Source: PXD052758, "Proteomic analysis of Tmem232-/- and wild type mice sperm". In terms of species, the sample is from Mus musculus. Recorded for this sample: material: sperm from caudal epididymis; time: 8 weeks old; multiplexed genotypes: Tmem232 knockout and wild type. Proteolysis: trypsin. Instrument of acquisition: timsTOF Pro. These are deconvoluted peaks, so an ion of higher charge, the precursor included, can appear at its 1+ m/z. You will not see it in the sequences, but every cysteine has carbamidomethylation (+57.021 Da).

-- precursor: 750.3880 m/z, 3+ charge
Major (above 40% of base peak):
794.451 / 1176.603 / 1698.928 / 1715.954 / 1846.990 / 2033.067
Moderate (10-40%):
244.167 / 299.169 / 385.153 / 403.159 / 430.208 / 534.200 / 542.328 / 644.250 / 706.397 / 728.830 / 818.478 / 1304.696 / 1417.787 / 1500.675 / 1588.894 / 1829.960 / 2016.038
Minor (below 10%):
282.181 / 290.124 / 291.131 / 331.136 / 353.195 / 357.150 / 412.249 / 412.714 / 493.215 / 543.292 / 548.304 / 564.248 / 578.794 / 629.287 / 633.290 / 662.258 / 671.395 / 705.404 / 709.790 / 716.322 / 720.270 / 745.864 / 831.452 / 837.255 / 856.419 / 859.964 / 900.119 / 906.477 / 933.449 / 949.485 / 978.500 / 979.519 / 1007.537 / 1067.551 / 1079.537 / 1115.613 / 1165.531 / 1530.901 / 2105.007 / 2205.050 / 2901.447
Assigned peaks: {"y2 +PK": 244.167, "y5 +GQL": 542.328, "y6 +Y": 705.404, "y6++": 353.195, "y7 +L": 818.478, "y8 +C": 978.500, "y9 +T": 1079.537, "y10 +P": 1176.603, "y11 +K": 1304.696, "y12 +L": 1417.787, "y13 +L": 1530.901, "y14++ +G": 794.451, "y15 +Q": 1715.954, "y16 +M": 1846.990, "y17 +W": 2033.067, "y18++ +T": 1067.551, "b3 +DTW": 403.159, "b4 +M": 534.200, "b5 +Q": 662.258, "y15-NH3": 1698.928, "y16-NH3": 1829.960, "y17-NH3": 2016.038, "b3-H2O": 385.153, "b5-H2O": 644.250, "internal QGL": 299.169, "internal MQGL": 430.208}
Matches: {"DTWMQGLLKPTCLYGQLPK": "99%"}
Molecular formula: C102H161N25O28S2
Theoretical neutral mass: 2248.1384 Da
Intensity explained: 69%
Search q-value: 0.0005